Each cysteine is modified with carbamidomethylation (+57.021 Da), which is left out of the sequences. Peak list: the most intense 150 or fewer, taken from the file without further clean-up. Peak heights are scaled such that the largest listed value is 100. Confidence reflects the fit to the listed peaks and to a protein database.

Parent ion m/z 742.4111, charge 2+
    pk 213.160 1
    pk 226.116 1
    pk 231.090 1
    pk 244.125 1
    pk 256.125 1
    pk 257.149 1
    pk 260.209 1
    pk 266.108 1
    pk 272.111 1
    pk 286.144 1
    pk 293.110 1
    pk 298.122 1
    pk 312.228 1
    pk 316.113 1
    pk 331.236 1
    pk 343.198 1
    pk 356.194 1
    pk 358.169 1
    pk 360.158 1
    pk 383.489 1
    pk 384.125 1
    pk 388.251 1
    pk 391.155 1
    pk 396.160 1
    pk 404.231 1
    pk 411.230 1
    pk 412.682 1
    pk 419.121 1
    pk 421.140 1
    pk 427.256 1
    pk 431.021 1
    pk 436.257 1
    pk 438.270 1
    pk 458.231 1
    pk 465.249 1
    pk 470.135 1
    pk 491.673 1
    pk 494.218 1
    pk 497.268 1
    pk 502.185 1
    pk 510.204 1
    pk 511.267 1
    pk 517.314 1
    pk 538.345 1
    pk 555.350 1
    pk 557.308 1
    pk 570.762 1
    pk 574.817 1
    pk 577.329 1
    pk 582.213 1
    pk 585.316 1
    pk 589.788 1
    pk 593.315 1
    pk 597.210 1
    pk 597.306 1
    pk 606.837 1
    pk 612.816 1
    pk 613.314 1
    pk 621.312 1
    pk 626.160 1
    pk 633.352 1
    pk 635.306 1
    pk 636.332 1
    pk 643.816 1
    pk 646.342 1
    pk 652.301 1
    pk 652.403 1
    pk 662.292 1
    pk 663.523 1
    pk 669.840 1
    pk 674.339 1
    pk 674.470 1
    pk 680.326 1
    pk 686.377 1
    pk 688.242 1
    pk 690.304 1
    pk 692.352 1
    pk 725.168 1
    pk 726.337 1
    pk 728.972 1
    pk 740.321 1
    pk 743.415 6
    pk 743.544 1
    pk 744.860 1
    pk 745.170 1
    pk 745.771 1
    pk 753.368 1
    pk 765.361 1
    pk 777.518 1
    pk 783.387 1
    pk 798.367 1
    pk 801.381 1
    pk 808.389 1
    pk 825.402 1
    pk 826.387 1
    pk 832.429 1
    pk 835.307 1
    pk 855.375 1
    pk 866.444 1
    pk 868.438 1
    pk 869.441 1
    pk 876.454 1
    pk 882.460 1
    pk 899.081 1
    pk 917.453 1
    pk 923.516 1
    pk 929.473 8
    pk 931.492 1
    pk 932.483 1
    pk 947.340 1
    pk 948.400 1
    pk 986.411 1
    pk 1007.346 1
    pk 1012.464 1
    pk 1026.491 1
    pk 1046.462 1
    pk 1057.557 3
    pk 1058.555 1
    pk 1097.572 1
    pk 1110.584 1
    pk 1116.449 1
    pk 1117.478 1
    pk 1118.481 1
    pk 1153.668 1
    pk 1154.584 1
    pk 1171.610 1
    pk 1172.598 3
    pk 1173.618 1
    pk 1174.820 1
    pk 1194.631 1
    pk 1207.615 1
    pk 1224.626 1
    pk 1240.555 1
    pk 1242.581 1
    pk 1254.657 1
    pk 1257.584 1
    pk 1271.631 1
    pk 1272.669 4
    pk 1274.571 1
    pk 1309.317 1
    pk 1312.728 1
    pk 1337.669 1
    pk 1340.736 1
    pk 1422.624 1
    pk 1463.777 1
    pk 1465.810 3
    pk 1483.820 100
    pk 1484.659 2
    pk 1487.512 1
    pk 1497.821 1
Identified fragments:
m/z 331.236: y3 +ALK
m/z 388.251: y4 +G
m/z 646.342: y6 +EE
m/z 832.429: y7 +W
m/z 929.473: y8 +P
m/z 465.249: y8++
m/z 1057.557: y9 +K
m/z 1172.598: y10 +D
m/z 636.332: y11++ +V
m/z 213.160: b2 +LV
m/z 312.228: b3 +V
m/z 427.256: b4 +D
m/z 555.350: b5 +K
m/z 652.403: b6 +P
m/z 1224.626: b11
m/z 612.816: b11++
m/z 1154.584: y10-H2O
m/z 1254.657: y11-NH3
m/z 411.230: b7-NH3++
m/z 1207.615: b11-NH3
m/z 1483.820: parent
m/z 1058.555: y9 isotope
Best hit: LVVDKPWEEGALK
Estimated confidence: highly likely
Also possible: n/a
Modifications: none
Molecular formula: C69H110N16O20
Theoretical neutral mass: 1482.8082 Da
Precursor error: -0.4 ppm
Species: Flavobacterium johnsoniae
Measured neutral mass: 1482.808 Da
Order not shown by the fragments: L1-V2, L12-K13

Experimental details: In terms of species, the sample is from Flavobacterium johnsoniae. Protease: trypsin. Measured on timsTOF Pro.